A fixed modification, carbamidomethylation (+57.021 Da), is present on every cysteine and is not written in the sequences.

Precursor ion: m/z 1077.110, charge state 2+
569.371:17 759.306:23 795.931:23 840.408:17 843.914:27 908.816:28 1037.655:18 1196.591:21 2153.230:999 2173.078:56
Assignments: 1037.655 [y10]; 1196.591 [b12-NH3]; 2153.230 [parent]
Putative IDs:
  IKGNITTSDGEPAIGVNIILK (confidence 0.60)

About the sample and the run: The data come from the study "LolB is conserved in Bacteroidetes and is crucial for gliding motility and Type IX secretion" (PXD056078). The sample comes from Flavobacterium johnsoniae. Digestion: trypsin. The mass spectrometer was timsTOF Pro.